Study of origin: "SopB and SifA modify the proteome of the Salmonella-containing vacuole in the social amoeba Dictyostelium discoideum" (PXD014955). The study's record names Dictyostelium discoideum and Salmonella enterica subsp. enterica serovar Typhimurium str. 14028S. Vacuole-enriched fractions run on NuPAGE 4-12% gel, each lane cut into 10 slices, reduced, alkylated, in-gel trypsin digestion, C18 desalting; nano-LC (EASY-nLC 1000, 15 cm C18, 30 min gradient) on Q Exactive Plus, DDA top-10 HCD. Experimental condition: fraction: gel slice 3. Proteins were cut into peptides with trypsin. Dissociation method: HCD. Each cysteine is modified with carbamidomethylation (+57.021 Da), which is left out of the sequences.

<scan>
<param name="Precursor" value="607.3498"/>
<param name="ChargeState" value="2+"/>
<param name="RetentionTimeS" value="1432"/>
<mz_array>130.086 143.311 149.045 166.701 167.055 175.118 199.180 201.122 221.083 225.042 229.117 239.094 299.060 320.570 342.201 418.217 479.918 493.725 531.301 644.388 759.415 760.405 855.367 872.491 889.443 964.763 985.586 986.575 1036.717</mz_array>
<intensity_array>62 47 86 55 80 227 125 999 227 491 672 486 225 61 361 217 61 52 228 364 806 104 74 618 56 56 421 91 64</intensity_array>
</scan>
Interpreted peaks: 175.118 y1, 201.122 a2, 229.117 b2, 342.201 b3, 418.217 y3, 531.301 y4, 644.388 y5, 759.415 y6, 872.491 y7, 985.586 y8
Potential peptides:
  DIIIDLIGWR, 0.99
Molecular formula: C57H92N14O15
Monoisotopic mass: 1212.6867 Da
Share of listed intensity explained: 66%
Species: Dictyostelium discoideum
Observed mass: 1212.685 Da